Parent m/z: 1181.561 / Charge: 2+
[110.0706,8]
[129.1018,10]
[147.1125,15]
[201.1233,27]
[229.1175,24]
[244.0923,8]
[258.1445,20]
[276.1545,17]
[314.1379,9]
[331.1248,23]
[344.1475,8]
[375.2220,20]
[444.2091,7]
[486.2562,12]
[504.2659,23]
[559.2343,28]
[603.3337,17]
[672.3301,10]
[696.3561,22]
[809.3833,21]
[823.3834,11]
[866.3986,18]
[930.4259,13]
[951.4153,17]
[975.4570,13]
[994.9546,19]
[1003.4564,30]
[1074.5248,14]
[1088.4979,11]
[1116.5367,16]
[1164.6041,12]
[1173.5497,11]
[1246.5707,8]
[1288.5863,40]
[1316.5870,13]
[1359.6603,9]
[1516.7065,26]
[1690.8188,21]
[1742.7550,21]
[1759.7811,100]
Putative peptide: DLSQDIHGHLGDIDQDVEVEK
Reliability: 99%
Close rivals: none in contention
Elemental formula: C99H156N28O39 | Backbone bonds with an ion: 15 of 20 | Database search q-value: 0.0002 | Neutral mass: 2361.107 Da | Order not shown by the fragments: D1-L2, S3-Q4, I6-H7, I13-D14, Q15-D16
Ions assigned:
- immonium H, 110.0706
- y1-H2O, 129.1018
- y1, 147.1125
- a2, 201.1233
- b2, 229.1175
- int QD, 244.0923
- y2-H2O, 258.1445
- y2, 276.1545
- int SQD, 331.1248
- y3, 375.2220
- b4, 444.2091
- y4-H2O, 486.2562
- y4, 504.2659
- b5, 559.2343
- y5, 603.3337
- b7, 809.3833
- b8, 866.3986
- a9, 975.4570
- b9, 1003.4564
- y9, 1074.5248
- b10, 1116.5367
- b11, 1173.5497
- y11, 1246.5707
- b12, 1288.5863
- y12, 1359.6603
- b14, 1516.7065
- b16-NH3, 1742.7550
- b16, 1759.7811

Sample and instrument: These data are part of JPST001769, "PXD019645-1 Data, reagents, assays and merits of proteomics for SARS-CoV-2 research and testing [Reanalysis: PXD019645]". Cell line proteomes, likely fractionated for deep coverage and in part stable isotope labelled; LC-MS/MS on Orbitrap Fusion Lumos; reprocessed with MaxQuant. Digested with trypsin. MS instrument: Orbitrap Fusion Lumos.